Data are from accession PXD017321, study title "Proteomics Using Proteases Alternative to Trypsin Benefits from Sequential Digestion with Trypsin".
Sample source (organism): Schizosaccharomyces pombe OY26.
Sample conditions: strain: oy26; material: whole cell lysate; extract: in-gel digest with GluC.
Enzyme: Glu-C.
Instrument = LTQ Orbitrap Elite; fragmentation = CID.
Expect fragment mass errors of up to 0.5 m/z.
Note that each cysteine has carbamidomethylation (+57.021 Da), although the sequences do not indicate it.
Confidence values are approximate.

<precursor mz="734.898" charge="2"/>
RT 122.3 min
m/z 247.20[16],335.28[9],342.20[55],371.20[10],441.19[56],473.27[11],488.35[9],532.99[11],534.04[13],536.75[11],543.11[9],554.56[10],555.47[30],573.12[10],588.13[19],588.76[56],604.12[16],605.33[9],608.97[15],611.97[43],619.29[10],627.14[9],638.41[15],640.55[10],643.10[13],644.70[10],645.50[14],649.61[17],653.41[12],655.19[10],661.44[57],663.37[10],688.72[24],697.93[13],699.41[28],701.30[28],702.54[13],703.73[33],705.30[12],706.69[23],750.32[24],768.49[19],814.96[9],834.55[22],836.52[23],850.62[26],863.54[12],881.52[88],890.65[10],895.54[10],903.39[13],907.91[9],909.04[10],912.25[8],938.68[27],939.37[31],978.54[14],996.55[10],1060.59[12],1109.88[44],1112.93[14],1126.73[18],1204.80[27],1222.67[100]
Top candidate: LQTPQEALDLIVE (0.99)
Formula: C65H109N15O23
Bonds covered: 6 of 12
Protein: Enolase 1-1 (eno101, P40370)
Position in protein: 218-230
Protein's organism: Schizosaccharomyces pombe
Precursor neutral mass: 1467.781 Da
Matched peaks: [(247.20, "y2+"), (473.27, "y4+"), (701.30, "y6+"), (1126.73, "y10+"), (768.49, "b7+"), (881.52, "b8+"), (996.55, "b9+"), (1109.88, "b10+"), (1222.67, "b11+"), (863.54, "b8-H2O+"), (978.54, "b9-H2O+"), (1204.80, "b11-H2O+")]